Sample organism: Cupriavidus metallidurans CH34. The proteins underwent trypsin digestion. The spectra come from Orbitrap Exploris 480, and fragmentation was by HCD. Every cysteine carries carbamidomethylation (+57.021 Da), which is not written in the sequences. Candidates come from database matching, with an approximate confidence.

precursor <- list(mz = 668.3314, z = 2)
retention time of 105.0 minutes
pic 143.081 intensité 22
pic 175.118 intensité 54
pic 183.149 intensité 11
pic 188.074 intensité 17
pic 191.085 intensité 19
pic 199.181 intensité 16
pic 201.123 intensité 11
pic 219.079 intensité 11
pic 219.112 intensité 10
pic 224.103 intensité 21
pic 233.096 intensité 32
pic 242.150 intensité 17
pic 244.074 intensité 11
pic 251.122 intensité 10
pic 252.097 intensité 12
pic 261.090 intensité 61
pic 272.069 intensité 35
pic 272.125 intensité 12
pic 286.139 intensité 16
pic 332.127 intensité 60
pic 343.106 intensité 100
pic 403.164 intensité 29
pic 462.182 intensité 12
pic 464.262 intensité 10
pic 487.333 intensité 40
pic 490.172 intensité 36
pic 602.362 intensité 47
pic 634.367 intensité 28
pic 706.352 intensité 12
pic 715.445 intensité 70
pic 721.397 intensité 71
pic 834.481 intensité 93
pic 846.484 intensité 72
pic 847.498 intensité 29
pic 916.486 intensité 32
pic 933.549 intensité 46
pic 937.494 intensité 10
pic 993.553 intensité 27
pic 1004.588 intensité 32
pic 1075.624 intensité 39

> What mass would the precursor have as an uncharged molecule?
In daltons, 1334.648, from (m/z − 1.00728) × 2.

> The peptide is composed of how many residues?
It contains 11 residues.

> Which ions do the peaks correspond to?
mz,ion
175.118,y1 +R
487.333,y4 +ALK
602.362,y5 +D
715.445,y6 +L
846.484,y7 +M
993.553,y8 +F
272.069,b2 +[-17.0265]-QC
343.106,b3 +A
490.172,b4 +F
244.074,a2
462.182,a4

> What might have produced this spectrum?
[-17.0265]-QCAFMLDALKR, confident

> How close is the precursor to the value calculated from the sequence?
The mass error is +0.5 ppm, as the calculated m/z is 668.3310.

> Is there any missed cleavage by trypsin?
1, located after K10.

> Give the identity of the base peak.
The peak at m/z 343.106 is the ion b3, which here means the first 3 residues (QCA), charge 1+.

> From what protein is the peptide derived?
Aminotransferase family protein (Rmet_2513, Q1LKD6), residues 300 to 310.